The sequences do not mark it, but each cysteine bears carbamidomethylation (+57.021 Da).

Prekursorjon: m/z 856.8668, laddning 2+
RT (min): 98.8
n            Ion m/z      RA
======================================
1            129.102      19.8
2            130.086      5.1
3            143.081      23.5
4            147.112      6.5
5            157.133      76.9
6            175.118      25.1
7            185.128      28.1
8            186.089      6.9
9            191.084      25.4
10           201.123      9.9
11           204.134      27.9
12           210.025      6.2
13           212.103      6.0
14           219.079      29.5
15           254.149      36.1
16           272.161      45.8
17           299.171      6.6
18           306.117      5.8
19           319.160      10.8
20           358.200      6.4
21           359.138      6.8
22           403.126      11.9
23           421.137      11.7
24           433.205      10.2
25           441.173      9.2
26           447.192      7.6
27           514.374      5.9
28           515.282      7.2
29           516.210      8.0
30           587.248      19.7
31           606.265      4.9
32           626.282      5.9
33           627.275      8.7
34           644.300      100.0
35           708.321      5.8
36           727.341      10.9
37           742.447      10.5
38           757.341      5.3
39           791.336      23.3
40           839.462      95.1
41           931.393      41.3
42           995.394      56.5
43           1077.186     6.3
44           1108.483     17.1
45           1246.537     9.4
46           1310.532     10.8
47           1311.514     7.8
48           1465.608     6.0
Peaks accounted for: 147.112 is y1; 204.134 is y2; 319.160 is y3; 433.205 is y4; 644.300 is y6; 791.336 is y7; 995.394 is y9; 1108.483 is y10; 1310.532 is y12; 185.128 is b2; 272.161 is b3; 129.102 is y1-18; 130.086 is y1-17; 627.275 is y6-17; 727.341 is y7-64; 931.393 is y9-64; 1246.537 is y12-64; 254.149 is b3-18; 587.248 is b6-18; 157.133 is a2; 191.084 is internal-SM-28; 201.123 is internal-IS; 212.103 is internal-PN; 219.079 is internal-SM; 359.138 is internal-M[+15.9949]PN; 421.137 is internal-SMSD; 441.173 is internal-PNND; 447.192 is internal-MSDL
Proposed peptides:
1. AISMSDLGM[+15.9949]M[+15.9949]PNNDGK (confidence 99%)
Formula: C67H113N19O27S3; Monoisotopic mass: 1711.7215 Da; Precursor error: -1.5 ppm; Explained intensity: 72%; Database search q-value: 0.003; Observed mass: 1711.719 Da

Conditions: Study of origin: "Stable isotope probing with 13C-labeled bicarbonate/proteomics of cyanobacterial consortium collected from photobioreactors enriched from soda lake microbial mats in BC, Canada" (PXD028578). The sample under study is from Phormidium sp. OSCR. The sample: material: cell pellet; treatment: 13C-bicarbonate (2% 13C); setting: stirred photobioreactor, 16:8 h light:dark. Cleaved with trypsin. Fragmentation: HCD; instrument: Q Exactive.